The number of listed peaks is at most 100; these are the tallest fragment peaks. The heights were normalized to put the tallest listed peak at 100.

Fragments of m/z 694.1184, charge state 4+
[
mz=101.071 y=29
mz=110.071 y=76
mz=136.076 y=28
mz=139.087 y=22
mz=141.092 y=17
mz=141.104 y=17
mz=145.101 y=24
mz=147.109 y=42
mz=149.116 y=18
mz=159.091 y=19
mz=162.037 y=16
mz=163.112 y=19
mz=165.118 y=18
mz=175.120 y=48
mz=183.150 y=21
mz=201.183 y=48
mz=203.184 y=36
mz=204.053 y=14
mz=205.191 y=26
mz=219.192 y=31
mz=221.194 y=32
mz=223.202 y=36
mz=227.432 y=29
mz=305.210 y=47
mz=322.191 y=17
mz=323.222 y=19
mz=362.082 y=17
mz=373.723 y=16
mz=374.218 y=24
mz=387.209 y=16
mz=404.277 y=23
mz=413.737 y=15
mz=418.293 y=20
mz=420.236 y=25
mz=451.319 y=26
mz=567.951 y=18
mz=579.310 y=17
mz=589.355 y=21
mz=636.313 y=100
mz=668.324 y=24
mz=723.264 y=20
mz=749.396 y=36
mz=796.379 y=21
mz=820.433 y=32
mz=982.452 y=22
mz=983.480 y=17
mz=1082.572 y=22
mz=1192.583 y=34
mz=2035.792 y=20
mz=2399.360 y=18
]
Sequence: [+304.2054]-DSELASQNK[+304.2054]PLWQC[+57.0215]YLGR, probability 99%
Chemical formula: C108[13C]14H193N33[15N]2O36S
Error: -1.2 ppm
Share of listed intensity explained: 34%
Bonds covered: 9 of 17
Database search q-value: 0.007
Protein's organism: Capra hircus
Labelled peaks:
mz,ion
175.12,y1
668.32,y5
796.38,y6
982.45,y7
1192.58,y9
420.24,b1
636.31,b3
749.40,b4
820.43,b5
101.07,imm. Q
136.08,imm. Y
159.09,imm. W
305.21,cleaved tag

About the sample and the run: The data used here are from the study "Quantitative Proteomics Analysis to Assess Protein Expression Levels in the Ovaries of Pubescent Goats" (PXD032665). Species of origin: Capra hircus. Conditions of this sample: strain: Anhui white goat; material: ovary; itraq mix: prepubertal and pubertal ovaries. Enzyme: trypsin. Instrument for these spectra: Q Exactive HF.